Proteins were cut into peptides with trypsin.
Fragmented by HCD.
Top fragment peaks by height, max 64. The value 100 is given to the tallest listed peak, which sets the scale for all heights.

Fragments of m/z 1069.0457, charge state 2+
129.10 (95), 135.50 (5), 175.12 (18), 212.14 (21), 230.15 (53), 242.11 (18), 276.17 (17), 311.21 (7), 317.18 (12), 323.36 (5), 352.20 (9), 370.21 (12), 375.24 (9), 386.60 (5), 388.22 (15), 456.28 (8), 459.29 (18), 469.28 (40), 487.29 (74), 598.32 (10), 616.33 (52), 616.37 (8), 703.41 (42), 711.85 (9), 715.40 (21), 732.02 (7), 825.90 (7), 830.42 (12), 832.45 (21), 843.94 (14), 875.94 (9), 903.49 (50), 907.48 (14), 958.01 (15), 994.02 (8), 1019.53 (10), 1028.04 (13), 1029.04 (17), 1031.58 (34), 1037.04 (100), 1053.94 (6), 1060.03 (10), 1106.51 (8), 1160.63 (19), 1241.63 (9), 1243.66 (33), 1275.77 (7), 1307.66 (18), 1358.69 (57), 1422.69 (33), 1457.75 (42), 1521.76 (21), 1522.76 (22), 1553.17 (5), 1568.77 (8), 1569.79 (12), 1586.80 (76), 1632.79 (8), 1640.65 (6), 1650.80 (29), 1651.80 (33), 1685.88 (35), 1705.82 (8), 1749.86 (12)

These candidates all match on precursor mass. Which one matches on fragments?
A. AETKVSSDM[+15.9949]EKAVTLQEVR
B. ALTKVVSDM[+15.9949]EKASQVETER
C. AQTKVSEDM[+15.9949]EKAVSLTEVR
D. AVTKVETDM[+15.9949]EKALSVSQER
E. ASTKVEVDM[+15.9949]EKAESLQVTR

E.

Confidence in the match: 0.99
Peak identities: y1 (175.12) | TK-H2O internal (212.14) | TK internal (230.15) | b3-H2O (242.11) | y2 (276.17) | STK internal (317.18) | b4-H2O (370.21) | y3 (375.24) | b4 (388.22) | KVEV internal (456.28) | a5 (459.29) | b5-H2O (469.28) | b5 (487.29) | b6-H2O (598.32) | b6 (616.33) | y5 (616.37) | y6 (703.41) | y12^2 (711.85) | b7 (715.40) | y14^2 (825.90) | b8 (830.42) | y7 (832.45) | y8 (903.49) | y9 (1031.58) | p-CH4SO^2 (1037.04) | p-H2O^2 (1060.03) | b10 (1106.51) | y10 (1160.63) | b12-CH4SO (1241.63) | y11-CH4SO (1243.66) | y11 (1307.66) | y12-CH4SO (1358.69) | y12 (1422.69) | y13-CH4SO (1457.75) | y13 (1521.76) | y13+i (1522.76) | y14-CH4SO (1586.80) | y14-H2O (1632.79) | y14 (1650.80) | y14+i (1651.80) | y15-CH4SO (1685.88) | y15 (1749.86)